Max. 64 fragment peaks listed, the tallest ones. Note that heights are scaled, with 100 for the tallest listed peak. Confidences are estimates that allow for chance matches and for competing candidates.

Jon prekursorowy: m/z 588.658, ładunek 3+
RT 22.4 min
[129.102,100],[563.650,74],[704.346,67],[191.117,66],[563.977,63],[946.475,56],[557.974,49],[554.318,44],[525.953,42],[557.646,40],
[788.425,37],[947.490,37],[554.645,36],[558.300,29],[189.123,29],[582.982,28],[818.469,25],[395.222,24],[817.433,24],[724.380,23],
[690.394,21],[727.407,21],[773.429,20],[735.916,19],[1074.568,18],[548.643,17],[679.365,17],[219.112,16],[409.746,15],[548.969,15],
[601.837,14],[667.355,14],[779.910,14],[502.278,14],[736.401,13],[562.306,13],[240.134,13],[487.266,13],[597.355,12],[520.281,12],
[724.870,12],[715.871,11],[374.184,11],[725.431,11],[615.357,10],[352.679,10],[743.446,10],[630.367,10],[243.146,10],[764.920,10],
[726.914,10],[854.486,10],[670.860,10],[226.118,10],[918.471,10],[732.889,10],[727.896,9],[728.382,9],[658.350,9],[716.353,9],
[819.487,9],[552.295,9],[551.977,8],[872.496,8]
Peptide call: AFSRQNIEKKMNKLG (firm, 99%)
Modifications: none
Calculated monoisotopic mass: 1762.9512 Da
Intensity explained: 39%
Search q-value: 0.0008
Source protein: Caveolae-associated protein 2 (CAVIN2, O95810)
Stretches of unproven order: A1-F2, S3-N6, L14-G15
Annotated peaks:
* 189.123 = y2
* 562.306 = y5
* 690.394 = y6
* 409.746 = y7++
* 773.429 = y13++
* 219.112 = b2
* 704.346 = b6
* 352.679 = b6++
* 817.433 = b7
* 946.475 = b8
* 1074.568 = b9
* 601.837 = b10++
* 667.355 = b11++
* 724.380 = b12++
* 788.425 = b13++
* 764.920 = y13-NH3++
* 658.350 = b11-H2O++
* 715.871 = b12-NH3++
* 779.910 = b13-NH3++
* 191.117 = a2
* 582.982 = p-NH3+++
* 374.184 = internal KMN
* 487.266 = internal MNKL
* 502.278 = internal KKMN

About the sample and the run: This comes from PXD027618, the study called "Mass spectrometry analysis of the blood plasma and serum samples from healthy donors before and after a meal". Organism of origin: Homo sapiens. Healthy donors gave serum before a meal and 3, 5, 7 and 9 h after a meal to follow how microbiota-derived (non-human) peptides in the bloodstream change over time after food intake. Serum peptidomes were searched against a combined human and human-microbiota protein database. Sample details: material: blood serum; clinical group: healthy; extract: endogenous peptides (below 10 kDa ultrafiltrate, C18 desalted). These peptides were analyzed without prior protease digestion. MS instrument: Q Exactive HF.